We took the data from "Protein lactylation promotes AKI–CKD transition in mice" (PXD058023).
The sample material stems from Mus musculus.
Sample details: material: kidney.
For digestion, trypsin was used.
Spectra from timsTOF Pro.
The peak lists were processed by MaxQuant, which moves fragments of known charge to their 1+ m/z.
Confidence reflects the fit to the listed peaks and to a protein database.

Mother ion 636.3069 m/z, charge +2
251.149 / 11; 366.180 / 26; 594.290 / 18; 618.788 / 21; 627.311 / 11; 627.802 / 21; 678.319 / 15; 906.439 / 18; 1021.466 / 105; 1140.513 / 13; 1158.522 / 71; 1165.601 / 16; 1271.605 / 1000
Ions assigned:
* 678.319 = y4
* 906.439 = y6 +DL
* 1021.466 = y7 +D
* 1158.522 = y8 +H
* 251.149 = b2 +LH
* 366.180 = b3 +D
* 594.290 = b5 +DL
* 1140.513 = y8-H2O
* 627.311 = p-H2O++
* 627.802 = p-NH3++
* 1271.605 = p
Peptide candidates:
#1 LHDDLC[Carbamidomethyl]EK[hydroxyisobutyryl]R	85%
#2 none of these	15%
Modifications: carbamidomethylation on C6 and hydroxyisobutyrylation on K8
Precursor error: +1.3 ppm
Share of listed intensity explained: 97%
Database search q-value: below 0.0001
Source protein: Leucine-rich repeat-containing protein 47 (Lrrc47, Q505F5)
Residues: 361-369
Protein's organism: Mus musculus
Stretches of unproven order: D4-L5, C6-R9